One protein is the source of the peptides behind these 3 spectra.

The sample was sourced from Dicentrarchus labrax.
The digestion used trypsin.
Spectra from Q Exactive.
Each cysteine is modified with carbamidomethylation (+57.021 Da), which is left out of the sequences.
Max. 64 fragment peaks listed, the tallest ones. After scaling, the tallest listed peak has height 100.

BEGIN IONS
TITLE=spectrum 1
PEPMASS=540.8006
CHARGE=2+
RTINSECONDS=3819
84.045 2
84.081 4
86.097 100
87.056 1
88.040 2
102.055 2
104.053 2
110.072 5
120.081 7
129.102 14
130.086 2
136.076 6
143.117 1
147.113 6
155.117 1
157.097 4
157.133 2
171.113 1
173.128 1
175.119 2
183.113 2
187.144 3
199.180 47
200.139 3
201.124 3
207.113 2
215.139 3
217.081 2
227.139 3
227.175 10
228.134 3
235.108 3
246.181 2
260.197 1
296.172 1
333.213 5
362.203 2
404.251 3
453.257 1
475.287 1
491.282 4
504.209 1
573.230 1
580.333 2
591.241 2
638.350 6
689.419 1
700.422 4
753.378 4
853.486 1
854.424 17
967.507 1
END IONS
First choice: IITDFSASVK
Probability: 99%
Lower-ranked matches: none in contention
Peaks accounted for: 86.097 [immonium L/I], 199.180 [a2], 854.424 [y8], 129.102 [y1-18], 227.175 [b2], 120.081 [immonium F], 147.113 [y1], 638.350 [y6], 333.213 [y3], 491.282 [y5], 84.081 [immonium K-17], 753.378 [y7], 187.144 [internal-IT-28], 235.108 [internal-FS], 404.251 [y4], 215.139 [internal-IT], 130.086 [y1-17], 246.181 [y2], 207.113 [internal-FS-28], 88.040 [immonium D], 217.081 [internal-TD], 967.507 [y9]

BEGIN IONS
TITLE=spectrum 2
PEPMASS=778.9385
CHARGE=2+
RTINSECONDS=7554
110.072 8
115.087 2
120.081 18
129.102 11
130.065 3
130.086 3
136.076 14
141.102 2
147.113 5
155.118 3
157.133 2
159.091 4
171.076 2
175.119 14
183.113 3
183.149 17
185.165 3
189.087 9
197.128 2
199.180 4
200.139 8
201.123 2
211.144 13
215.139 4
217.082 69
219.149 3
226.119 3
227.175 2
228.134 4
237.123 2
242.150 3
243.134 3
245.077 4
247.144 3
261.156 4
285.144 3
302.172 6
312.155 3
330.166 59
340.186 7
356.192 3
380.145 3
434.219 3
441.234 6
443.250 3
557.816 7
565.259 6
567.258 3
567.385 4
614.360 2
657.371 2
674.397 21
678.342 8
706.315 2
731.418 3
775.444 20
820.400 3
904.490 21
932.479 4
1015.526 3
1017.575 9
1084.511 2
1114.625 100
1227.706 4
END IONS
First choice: SEILPLETPAFAIR
Probability: 99%
Lower-ranked matches: none in contention
Peaks accounted for: 1114.625 [y10], 217.082 [b2], 330.166 [b3], 674.397 [y6], 904.490 [y8], 775.444 [y7], 120.081 [immonium F], 183.149 [internal-LP-28], 175.119 [y1], 211.144 [internal-LP], 1017.575 [y9], 189.087 [a2], 340.186 [internal-PLE], 557.816 [y10^2], 302.172 [a3], 441.234 [internal-PLET], 199.180 [internal-IL-28], 1227.706 [y11], 215.139 [internal-EI-28], 443.250 [b4], 312.155 [b3-18], 243.134 [internal-EI], 614.360 [y11^2], 227.175 [internal-IL], 657.371 [y6-17]

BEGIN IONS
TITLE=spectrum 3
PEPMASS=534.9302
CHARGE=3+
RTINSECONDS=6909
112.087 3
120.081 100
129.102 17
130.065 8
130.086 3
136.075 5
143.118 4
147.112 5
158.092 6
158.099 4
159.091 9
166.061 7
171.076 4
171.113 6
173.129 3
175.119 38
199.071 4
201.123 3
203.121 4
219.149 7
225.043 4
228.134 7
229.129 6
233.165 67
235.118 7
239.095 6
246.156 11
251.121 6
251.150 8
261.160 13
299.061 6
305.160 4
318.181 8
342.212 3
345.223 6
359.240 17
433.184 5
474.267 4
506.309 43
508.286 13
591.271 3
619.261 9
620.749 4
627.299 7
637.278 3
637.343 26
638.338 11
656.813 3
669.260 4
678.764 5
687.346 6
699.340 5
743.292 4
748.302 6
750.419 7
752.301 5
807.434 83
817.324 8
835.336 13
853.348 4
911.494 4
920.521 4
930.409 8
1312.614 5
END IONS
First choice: ESPHWESLMFLAR
Probability: 99%
Lower-ranked matches: none in contention
Peaks accounted for: 120.081 [immonium F], 233.165 [internal-FL-28], 506.309 [y4], 175.119 [y1], 637.343 [y5], 359.240 [y3], 835.336 [b7-18], 261.160 [internal-FL], 246.156 [y2], 619.261 [b5-18], 159.091 [immonium W], 235.118 [internal-PH], 158.092 [y1-17], 748.302 [b6-18], 229.129 [y2-17], 433.184 [b4-18], 199.071 [b2-18], 853.348 [b7], 173.129 [internal-SL-28], 342.212 [y3-17], 201.123 [internal-SL], 112.087 [immonium R-17], 637.278 [b5]

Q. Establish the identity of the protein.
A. GMP synthase [glutamine-hydrolyzing] (gmps, A0A8C4DA96).

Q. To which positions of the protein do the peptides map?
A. SEILPLETPAFAIR (88-101), IITDFSASVK (504-513), ESPHWESLMFLAR (572-584).

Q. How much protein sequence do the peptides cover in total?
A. Out of 729 residues, 37; that is 5%.